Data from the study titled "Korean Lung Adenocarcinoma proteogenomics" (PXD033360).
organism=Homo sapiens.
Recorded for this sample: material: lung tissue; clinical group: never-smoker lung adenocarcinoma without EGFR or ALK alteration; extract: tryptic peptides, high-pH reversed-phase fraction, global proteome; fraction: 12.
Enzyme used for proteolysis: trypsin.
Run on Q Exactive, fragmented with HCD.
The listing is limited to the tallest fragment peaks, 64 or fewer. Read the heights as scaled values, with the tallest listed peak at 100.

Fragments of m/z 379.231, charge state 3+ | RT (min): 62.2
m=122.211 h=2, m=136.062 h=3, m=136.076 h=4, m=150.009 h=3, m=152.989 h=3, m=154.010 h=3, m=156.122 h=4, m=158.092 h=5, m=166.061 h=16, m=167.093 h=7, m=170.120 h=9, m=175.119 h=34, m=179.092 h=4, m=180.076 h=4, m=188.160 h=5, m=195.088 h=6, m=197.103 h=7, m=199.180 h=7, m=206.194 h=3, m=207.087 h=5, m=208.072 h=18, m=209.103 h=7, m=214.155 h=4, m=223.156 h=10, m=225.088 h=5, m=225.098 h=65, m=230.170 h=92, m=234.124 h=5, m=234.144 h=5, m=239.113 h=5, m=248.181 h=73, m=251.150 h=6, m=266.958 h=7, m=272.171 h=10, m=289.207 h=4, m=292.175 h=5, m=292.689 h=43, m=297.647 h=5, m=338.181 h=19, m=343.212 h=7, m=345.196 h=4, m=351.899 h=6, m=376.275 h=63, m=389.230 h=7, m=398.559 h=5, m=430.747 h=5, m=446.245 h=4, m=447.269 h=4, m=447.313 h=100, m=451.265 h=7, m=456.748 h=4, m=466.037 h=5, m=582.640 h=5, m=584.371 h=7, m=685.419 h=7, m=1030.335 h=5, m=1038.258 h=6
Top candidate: SHILTHAK(tmt)
Reliability: near certain, 99%
Not ruled out: n/a
Theoretical neutral mass: 1134.6712 Da | Source protein: Transcriptional repressor protein YY1 (YY1, P25490) | Residues: 402-409
Peak annotations:
mz,ion
197.103,a2
207.087,b2-H2O
209.103,int(HA)
223.156,int(HI-CO)
225.098,b2
230.170,tag ion
239.113,int(TH)
251.150,int(HI)
292.689,y3++
338.181,b3
343.212,y4++
376.275,y1
447.313,y2
451.265,b4
584.371,y3
685.419,y4